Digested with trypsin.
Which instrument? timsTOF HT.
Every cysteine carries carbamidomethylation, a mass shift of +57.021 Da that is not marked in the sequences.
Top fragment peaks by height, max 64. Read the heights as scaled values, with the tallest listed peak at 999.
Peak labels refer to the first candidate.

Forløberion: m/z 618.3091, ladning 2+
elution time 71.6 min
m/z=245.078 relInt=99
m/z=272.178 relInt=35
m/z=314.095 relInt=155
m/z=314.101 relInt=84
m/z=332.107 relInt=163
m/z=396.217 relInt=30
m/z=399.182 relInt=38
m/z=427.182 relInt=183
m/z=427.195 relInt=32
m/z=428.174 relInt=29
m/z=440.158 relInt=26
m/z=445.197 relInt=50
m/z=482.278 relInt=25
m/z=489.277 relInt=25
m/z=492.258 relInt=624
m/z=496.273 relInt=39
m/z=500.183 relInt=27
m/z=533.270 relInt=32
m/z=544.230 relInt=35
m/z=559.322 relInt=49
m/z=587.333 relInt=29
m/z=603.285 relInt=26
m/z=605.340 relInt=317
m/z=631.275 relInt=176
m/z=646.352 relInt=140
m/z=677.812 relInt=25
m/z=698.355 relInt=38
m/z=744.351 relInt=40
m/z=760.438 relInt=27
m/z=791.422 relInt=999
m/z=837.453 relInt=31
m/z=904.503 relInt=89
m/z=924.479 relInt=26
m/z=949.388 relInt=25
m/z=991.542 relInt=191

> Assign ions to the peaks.
492.258 → y4
605.340 → y5 +L
791.422 → y6 +W
396.217 → y6++
904.503 → y7 +I
991.542 → y8 +S
496.273 → y8++
245.078 → b2 +DE
332.107 → b3 +S
445.197 → b4 +I
631.275 → b5 +W
744.351 → b6 +L
314.101 → b3-H2O
427.182 → b4-H2O

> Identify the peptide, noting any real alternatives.
  DESIWLPGYR [almost certain, 99%]

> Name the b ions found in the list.
b2, b3, b4, b5 and b6.

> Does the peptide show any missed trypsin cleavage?
No missed cleavages.